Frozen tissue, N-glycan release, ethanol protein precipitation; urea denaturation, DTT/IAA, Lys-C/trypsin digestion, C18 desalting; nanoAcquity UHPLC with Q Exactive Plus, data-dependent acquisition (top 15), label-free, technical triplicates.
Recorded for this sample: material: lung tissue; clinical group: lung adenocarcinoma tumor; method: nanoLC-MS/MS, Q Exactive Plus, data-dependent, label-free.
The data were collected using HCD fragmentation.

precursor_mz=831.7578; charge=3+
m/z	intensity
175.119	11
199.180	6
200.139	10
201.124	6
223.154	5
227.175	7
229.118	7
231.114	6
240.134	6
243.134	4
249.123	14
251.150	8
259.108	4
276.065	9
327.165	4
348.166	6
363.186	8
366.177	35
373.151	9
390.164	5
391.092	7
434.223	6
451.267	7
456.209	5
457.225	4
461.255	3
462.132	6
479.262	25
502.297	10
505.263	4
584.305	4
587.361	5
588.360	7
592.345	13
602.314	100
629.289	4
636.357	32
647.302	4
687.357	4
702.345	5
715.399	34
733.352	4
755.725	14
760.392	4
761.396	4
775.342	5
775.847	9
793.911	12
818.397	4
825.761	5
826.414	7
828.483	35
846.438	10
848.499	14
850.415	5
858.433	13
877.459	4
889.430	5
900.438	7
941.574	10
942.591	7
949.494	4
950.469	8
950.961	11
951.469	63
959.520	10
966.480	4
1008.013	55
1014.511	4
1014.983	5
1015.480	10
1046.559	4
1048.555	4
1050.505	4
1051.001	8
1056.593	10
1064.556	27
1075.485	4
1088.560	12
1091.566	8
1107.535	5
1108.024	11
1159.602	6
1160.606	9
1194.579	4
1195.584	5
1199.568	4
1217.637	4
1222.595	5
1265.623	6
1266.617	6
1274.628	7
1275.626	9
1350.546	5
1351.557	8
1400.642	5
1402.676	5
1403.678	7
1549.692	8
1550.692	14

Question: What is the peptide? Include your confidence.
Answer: LDHLIWEAEDTRGQVLDVVER (prob. 99%)

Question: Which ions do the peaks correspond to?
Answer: y1 = 175.119, y4 = 502.297, y11²⁺ = 636.357, y14²⁺ = 793.911, y15²⁺ = 858.433, y16²⁺ = 951.469, y17²⁺ = 1008.013, y18²⁺ = 1064.556, y19³⁺ = 755.725, b2 = 229.118, b3 = 366.177, b4 = 479.262, b4²⁺ = 240.134, b5 = 592.345, b3-H2O = 348.166, b4-H2O = 461.255, a2 = 201.124, a4 = 451.267, precursor-H2O³⁺ = 825.761